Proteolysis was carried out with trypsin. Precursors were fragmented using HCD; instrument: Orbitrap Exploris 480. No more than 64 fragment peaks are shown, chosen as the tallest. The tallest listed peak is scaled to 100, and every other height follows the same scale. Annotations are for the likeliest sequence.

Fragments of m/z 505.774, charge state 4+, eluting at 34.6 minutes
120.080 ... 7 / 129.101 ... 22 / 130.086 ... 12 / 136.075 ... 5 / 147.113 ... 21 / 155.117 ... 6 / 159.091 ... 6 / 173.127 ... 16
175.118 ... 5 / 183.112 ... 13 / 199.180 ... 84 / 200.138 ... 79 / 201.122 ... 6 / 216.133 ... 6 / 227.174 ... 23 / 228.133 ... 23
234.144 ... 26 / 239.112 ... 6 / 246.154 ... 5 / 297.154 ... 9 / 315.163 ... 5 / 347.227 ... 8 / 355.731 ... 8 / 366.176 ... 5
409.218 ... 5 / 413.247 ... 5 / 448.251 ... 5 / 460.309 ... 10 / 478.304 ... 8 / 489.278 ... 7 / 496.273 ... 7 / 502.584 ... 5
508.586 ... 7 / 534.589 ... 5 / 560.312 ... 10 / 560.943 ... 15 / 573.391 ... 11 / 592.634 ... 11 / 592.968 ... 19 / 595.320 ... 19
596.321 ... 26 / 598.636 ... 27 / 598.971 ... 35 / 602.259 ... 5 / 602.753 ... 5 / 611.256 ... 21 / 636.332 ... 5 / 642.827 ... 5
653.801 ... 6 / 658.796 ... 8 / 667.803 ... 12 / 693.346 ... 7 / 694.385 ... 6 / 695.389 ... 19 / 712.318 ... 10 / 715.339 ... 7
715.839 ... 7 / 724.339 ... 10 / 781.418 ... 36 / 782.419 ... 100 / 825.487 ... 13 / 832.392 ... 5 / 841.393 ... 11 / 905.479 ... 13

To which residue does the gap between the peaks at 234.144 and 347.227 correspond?
That is a gap of 113.083, so it matches leucine or isoleucine (L/I) (residue mass 113.084).

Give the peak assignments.
129.10: y1-H2O, 130.09: y1-NH3, 147.11: y1, 199.18: a2, 216.13: y2-H2O, 227.17: b2, 234.14: y2, 347.23: y3, 355.73: y6++, 366.18: int. N(deam)HL, 409.22: int. LGTH, 413.25: y7++, 460.31: y4, 560.94: y15+++, 573.39: y5, 596.32: b16+++, 598.64: y16+++, 598.97: y16+++ isotope, 636.33: y17+++, 642.83: y11++, 693.35: y12++, 715.34: b13-H2O++, 715.84: b13-NH3++, 724.34: b13++, 825.49: y7, 832.39: y15-NH3++

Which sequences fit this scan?
LILGTHTSDEQN(deam)HLLISK
Probability correct: 98%